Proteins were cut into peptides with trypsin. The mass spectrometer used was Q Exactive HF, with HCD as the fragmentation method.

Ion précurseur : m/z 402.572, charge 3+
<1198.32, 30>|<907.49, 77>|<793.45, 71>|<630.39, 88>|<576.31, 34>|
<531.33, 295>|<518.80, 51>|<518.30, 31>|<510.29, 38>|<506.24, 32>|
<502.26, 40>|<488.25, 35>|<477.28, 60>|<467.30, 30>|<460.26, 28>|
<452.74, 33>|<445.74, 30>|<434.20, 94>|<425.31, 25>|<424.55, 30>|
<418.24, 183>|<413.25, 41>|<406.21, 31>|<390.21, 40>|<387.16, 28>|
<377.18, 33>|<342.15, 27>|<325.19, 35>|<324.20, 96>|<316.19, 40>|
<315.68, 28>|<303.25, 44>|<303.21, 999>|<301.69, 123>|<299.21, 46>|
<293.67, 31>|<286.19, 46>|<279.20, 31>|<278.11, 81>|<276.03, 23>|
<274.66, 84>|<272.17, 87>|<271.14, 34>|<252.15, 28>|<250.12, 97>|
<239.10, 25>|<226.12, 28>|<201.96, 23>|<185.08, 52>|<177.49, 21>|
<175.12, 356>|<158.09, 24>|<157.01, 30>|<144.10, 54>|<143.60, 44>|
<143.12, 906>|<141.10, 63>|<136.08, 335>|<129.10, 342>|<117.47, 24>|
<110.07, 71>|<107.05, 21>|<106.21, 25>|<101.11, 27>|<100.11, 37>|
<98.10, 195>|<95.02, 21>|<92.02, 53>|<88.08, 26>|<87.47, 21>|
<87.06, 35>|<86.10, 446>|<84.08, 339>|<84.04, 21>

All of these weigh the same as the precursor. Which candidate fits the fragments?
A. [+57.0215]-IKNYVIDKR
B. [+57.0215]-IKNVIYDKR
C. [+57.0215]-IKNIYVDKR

Answer: A
Series b and y, matched ions: 11 for A, 8 for B and 8 for C.

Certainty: 0.90
Explained peaks:
mz,ion
84.08,Imm-K-17
86.10,Imm-L/I
87.06,Imm-N
101.11,Imm-K
136.08,Imm-Y
141.10,b(2)-18(2+)
143.12,a(1)
143.60,y(2)-17(2+)
158.09,y(1)-17
175.12,y(1)
250.12,int(NY-28)
278.11,int(NY)
286.19,y(2)-17
299.21,b(2)
303.21,y(2)
377.18,int(NYV)
406.21,int(KNY)
413.25,b(3)
418.24,y(3)
445.74,y(7)-17(2+)
518.30,y(8)(2+)
531.33,y(4)
576.31,b(4)
630.39,y(5)
793.45,y(6)
907.49,y(7)